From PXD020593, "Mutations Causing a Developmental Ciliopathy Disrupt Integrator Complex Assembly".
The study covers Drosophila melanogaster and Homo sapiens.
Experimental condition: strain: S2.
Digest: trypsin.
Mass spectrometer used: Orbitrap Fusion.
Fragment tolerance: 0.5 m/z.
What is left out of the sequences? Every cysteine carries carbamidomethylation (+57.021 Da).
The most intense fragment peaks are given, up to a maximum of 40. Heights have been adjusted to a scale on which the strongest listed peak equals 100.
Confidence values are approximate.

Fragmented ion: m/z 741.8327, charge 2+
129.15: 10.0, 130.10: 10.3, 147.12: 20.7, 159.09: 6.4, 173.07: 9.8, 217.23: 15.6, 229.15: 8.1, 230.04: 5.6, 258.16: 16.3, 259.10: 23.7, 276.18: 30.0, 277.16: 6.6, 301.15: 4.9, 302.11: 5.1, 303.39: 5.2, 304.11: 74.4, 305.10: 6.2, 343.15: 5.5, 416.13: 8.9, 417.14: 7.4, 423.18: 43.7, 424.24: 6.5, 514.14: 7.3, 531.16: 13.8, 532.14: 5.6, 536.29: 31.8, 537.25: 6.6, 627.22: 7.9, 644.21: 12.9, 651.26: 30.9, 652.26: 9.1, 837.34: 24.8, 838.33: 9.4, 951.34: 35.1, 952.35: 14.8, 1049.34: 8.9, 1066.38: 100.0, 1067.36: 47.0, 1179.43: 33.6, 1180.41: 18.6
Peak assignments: 147.12 (y1 +K), 276.18 (y2 +E), 423.18 (y3 +F), 536.29 (y4 +L), 651.26 (y5 +D), 837.34 (y6 +W), 951.34 (y7 +N), 1066.38 (y8 +D), 1179.43 (y9 +I), 173.07 (b2 +DG), 304.11 (b3 +M), 417.14 (b4 +I), 532.14 (b5 +D), 129.15 (y1-H2O), 130.10 (y1-NH3), 258.16 (y2-H2O), 259.10 (y2-NH3), 1049.34 (y8-NH3), 514.14 (b5-H2O), 159.09 (Imm-W), 424.24 (y3 isotope), 537.25 (y4 isotope), 652.26 (y5 isotope), 838.33 (y6 isotope), 952.35 (y7 isotope), 1067.36 (y8 isotope), 1180.41 (y9 isotope)
Best match: DGMIDNWDLFEK (confidence 0.99)
Modifications: none; Precursor error: +0.8 ppm; Matched intensity: 86%; Bond coverage: 10 of 11; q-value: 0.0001; Protein match: Brahma associated protein 55kD (Bap55, Q7K012); Location: 95-106; Neutral mass: 1481.651 Da